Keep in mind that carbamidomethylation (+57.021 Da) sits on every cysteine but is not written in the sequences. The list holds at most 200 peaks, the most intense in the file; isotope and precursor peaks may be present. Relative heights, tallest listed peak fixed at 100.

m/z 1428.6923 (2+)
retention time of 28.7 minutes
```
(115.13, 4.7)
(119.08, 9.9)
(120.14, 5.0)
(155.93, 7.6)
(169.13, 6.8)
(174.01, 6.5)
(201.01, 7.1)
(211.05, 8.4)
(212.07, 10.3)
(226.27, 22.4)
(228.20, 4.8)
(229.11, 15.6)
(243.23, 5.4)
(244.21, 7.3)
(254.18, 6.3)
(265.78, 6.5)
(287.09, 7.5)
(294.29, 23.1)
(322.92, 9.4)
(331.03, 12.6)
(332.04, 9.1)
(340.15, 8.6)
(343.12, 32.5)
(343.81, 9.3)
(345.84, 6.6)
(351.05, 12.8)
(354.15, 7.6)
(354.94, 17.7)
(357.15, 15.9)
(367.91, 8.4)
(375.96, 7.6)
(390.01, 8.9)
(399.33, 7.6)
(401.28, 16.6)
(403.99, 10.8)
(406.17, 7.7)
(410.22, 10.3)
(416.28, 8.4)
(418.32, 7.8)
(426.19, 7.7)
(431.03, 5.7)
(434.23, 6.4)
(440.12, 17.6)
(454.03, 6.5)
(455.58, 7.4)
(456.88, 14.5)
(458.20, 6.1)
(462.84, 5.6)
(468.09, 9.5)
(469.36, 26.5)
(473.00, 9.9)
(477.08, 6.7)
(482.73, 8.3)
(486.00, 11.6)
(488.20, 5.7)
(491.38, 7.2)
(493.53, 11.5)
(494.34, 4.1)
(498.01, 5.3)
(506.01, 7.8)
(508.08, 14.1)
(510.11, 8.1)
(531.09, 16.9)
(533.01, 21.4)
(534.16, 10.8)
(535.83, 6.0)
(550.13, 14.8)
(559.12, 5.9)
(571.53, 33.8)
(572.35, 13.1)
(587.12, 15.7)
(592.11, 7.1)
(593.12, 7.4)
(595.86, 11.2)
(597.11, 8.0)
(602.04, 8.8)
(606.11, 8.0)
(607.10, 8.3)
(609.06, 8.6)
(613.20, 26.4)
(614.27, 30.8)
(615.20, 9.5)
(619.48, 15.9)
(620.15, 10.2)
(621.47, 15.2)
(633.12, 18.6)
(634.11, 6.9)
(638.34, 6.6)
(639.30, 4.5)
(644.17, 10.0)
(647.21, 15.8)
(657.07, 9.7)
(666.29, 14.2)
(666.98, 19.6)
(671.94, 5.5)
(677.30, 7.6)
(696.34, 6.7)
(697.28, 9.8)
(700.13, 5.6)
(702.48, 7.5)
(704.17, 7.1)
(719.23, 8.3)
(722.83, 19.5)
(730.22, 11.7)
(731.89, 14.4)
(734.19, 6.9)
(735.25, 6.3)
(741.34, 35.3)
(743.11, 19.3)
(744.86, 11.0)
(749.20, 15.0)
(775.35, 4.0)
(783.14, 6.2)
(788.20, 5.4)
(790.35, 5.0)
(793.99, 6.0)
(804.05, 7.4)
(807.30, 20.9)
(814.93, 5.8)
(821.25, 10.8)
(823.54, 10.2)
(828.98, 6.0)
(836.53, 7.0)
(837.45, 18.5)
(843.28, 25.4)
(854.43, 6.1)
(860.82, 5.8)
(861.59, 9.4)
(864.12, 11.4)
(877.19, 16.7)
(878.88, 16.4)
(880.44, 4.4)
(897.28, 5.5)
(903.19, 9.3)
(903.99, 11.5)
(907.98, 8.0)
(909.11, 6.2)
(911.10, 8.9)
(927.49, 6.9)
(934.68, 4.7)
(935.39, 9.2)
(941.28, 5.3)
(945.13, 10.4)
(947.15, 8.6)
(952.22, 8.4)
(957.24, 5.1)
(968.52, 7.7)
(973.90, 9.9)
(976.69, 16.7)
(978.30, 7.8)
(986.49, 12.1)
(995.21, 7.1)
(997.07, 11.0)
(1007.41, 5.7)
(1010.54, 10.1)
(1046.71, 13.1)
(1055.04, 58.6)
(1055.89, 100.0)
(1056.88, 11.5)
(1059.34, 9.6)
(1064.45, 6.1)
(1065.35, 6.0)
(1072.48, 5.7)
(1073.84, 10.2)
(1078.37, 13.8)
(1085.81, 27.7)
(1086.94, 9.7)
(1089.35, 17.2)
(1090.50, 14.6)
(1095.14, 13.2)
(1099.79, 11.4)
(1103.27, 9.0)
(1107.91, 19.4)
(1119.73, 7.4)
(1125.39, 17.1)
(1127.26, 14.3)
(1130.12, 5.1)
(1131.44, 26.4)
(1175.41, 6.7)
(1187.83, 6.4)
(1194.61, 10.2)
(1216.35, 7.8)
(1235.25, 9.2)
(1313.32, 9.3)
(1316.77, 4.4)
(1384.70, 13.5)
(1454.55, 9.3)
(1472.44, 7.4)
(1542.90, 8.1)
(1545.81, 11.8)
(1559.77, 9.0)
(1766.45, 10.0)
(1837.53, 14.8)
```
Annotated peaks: 343.12 [y3 +PVK] | 531.09 [y5 +ST] | 644.17 [y6 +I] | 903.19 [y8 +CV] | 1472.44 [y14] | 1055.89 [y19 2+] | 357.15 [b3 +IKD] | 486.00 [b4 +E] | 633.12 [b5 +F] | 741.34 [b12 2+] | 426.19 [y4-H2O] | 1454.55 [y14-H2O] | 340.15 [b3-NH3] | 468.09 [b4-H2O] | 730.22 [b6-NH3] | 843.28 [b7-NH3] | 1072.48 [b9-H2O] | 458.20 [a4] | 719.23 [a6] | 634.11 [b5 isotope]
Putative peptide: IKDEFNLETYMPANGETCVISTPVK
Match confidence: firm
Modifications: only the fixed ones
Precursor mass error: -0.7 ppm
Bonds covered: 10 of 24
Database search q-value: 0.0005
From protein: Integrator complex subunit 11 (IntS11, Q9VAH9)
Residues: 427-451
Precursor neutral mass: 2855.370 Da

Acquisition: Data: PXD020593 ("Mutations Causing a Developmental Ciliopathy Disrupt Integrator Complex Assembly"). Species listed for the study: Drosophila melanogaster and Homo sapiens. Sample details: strain: S2. The peptides come from proteins digested with trypsin. MS instrument: Orbitrap Fusion. Low-resolution MS/MS; allow 0.5 m/z on fragment masses.